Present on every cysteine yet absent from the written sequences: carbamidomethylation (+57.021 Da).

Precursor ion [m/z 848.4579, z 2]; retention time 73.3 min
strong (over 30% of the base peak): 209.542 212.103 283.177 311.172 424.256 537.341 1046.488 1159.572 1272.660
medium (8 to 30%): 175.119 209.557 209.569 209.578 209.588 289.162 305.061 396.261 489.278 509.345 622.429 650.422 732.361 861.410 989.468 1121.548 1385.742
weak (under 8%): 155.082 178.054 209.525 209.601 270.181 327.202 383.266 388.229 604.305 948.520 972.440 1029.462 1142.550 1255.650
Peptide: PGGVLILGQEQDTVGGR (secure)
Precursor error: +3.6 ppm | Explained intensity: 81% | Protein: Neuronal pentraxin-2 (Nptx2, O70340) | Protein positions: 344-360
Assignments: {"175.119": "y(1)", "289.162": "y(3)", "388.229": "y(4)", "489.278": "y(5)", "604.305": "y(6)", "732.361": "y(7)", "861.410": "y(8)", "989.468": "y(9)", "1046.488": "y(10)", "1159.572": "y(11)", "1272.660": "y(12)", "1385.742": "y(13)", "155.082": "b(2)", "212.103": "b(3)", "311.172": "b(4)", "424.256": "b(5)", "537.341": "b(6)", "650.422": "b(7)", "972.440": "y(9)-NH3", "1029.462": "y(10)-NH3", "1142.550": "y(11)-NH3", "283.177": "a(4)", "396.261": "a(5)", "509.345": "a(6)", "622.429": "a(7)", "270.181": "int. GVL", "327.202": "int. GGVL", "383.266": "int. GVLI"}

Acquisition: Organism of origin: Mus musculus. The sample: material: cerebrospinal fluid. The digestion used trypsin. Mass spectrometer Q Exactive HF, fragmentation HCD.